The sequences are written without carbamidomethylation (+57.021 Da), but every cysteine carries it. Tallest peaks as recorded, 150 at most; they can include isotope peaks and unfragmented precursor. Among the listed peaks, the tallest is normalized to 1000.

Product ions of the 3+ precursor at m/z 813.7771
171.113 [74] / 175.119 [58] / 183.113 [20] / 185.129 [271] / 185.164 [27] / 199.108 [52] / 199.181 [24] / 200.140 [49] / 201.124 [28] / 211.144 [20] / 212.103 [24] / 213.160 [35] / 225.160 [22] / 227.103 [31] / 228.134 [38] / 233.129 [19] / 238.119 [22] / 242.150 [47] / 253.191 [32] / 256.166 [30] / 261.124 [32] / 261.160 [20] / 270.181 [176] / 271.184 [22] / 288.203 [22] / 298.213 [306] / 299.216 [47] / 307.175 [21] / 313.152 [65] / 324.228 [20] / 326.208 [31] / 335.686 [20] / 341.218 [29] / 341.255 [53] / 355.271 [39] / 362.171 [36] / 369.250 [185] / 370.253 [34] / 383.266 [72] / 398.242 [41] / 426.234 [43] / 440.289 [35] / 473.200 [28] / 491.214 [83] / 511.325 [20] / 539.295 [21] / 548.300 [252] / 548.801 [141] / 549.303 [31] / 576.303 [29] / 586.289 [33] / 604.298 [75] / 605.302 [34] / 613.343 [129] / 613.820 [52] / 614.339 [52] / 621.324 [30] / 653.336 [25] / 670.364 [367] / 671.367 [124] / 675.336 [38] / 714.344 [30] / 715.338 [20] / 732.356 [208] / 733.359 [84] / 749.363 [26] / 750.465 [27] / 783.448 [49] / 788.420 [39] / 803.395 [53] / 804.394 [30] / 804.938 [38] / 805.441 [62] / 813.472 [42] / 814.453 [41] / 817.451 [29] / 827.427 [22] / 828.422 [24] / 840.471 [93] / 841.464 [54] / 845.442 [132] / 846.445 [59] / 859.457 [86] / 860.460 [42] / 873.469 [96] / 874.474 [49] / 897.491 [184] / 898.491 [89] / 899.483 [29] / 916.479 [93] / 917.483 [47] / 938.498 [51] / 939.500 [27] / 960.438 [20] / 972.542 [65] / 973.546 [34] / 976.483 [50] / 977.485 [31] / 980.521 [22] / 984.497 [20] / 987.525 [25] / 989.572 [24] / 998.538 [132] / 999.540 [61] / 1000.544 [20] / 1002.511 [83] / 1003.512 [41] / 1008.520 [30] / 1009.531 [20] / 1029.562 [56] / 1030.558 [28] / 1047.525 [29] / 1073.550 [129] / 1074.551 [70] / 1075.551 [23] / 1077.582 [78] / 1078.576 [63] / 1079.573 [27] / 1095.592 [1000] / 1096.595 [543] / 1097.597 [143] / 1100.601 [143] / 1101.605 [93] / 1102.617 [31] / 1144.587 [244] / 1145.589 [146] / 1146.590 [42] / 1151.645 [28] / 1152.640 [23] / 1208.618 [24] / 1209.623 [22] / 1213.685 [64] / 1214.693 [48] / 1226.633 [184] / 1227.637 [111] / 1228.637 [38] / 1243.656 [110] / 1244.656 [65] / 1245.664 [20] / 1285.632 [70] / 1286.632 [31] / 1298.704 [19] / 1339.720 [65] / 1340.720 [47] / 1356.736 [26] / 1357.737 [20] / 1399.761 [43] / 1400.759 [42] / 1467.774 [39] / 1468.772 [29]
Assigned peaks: 175.119 [y1 +R], 288.203 [y2 +I], 613.343 [y5 +PNN], 307.175 [y5 2+], 670.364 [y6 +G], 335.686 [y6 2+], 783.448 [y7 +I], 840.471 [y8 +G], 897.491 [y9 +G], 998.538 [y10 +T], 1095.592 [y11 +P], 548.300 [y11 2+], 1226.633 [y12 +M], 613.820 [y12 2+], 1339.720 [y13 +I], 1467.774 [y14 +Q], 185.129 [b2 +AI], 298.213 [b3 +L], 369.250 [b4 +A], 859.457 [b8], 972.542 [b9 +L], 1100.601 [b10 +Q], 1213.685 [b11 +I], 653.336 [y6-NH3], 980.521 [y10-H2O], 1077.582 [y11-H2O], 539.295 [y11-H2O 2+], 1208.618 [y12-H2O], 341.255 [a4], 199.108 [internal PT], 200.140 [internal NI-CO], 212.103 [internal PN], 228.134 [internal NI], 233.129 [internal PY-CO], 242.150 [internal LQ], 261.124 [internal PY], 313.152 [internal PTGG], 362.171 [internal PYT], 426.234 [internal PTGGI], 491.214 [internal PYTE], 604.298 [internal PYTEL], 732.356 [internal PYTELQ], 299.216 [b3 iso1], 370.253 [b4 iso1], 548.801 [y11 2+ iso1], 549.303 [y11 2+ iso2], 605.302 [internal PYTEL iso1], 614.339 [y5 iso1], 671.367 [y6 iso1], 733.359 [internal PYTELQ iso1], 841.464 [y8 iso1], 860.460 [b8 iso1], 898.491 [y9 iso1], 899.483 [y9 iso2], 973.546 [b9 iso1], 999.540 [y10 iso1], 1000.544 [y10 iso2], 1078.576 [y11-H2O iso1], 1079.573 [y11-H2O iso2], 1096.595 [y11 iso1], 1097.597 [y11 iso2], 1101.605 [b10 iso1], 1102.617 [b10 iso2], 1209.623 [y12-H2O iso1], 1214.693 [b11 iso1], 1227.637 [y12 iso1], 1228.637 [y12 iso2], 1340.720 [y13 iso1], 1468.772 [y14 iso1]
Rank 1: AILAPYTELQIMPTGGIGPNNIR
Certainty: 0.99
Other contenders: n/a
Precursor error: +4.2 ppm
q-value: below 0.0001
Observed mass: 2438.309 Da
Likely co-fragmented peptide: IGVLVAAEGANEELIK, 2+, precursor 813.46. Ions: 171.113 [b2], 270.181 [b3], 383.266 [b4], 873.469 [y8], 1002.511 [y9], 1073.550 [y10], 1144.587 [y11], 1243.656 [y12], 1356.736 [y13]

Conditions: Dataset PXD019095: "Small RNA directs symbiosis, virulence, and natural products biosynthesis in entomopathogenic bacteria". The sample material stems from Photorhabdus laumondii. The peptides result from digestion with trypsin. Analysis was carried out on Q Exactive.